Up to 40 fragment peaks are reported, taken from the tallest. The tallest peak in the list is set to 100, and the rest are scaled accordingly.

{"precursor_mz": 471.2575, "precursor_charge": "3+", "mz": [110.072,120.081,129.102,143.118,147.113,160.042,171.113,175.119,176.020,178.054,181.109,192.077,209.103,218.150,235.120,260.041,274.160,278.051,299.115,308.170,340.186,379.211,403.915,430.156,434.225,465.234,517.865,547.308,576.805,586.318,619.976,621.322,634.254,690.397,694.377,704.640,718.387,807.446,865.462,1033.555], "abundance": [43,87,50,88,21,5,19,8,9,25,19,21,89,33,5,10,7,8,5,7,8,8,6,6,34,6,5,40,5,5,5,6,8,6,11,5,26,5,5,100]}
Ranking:
- AVAHPELFLSEAK | 99%
Mods: none; Chemical formula: C65H102N16O19; Calculated monoisotopic mass: 1410.7507 Da; Intensity explained: 81%; Cleavages seen: 7 of 12; Protein match: PTS system fructose-specific EIIB'BC component (fruA, P20966); Protein positions: 70-82; Species: Escherichia coli; Measured neutral mass: 1410.751 Da
Fragment assignments:
1033.555	y9
209.103	y4-NH3++
143.118	a2
120.081	immonium F
129.102	y1-H2O
110.072	immonium H
547.308	y5
434.225	y4
218.150	y2
718.387	b7
147.113	y1
171.113	b2
694.377	y6
379.211	b4
340.186	int PEL
274.160	y5++
308.170	int VAH
621.322	y11++
690.397	a7
865.462	b8
576.805	y10-H2O++
235.120	int HP

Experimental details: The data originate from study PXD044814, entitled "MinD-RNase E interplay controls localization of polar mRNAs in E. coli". The origin of the sample is Escherichia coli. Recorded for this sample: strain: chi1488 (minicell-producing); material: minicells (cell poles); extract: anti-GFP pull-down of MS2-GFP-bound RNA, on-bead tryptic digest. Peptides were produced with trypsin as the protease. Run on Q Exactive Plus. Multiply charged fragments may be listed at their singly charged m/z, since the data were charge-deconvoluted.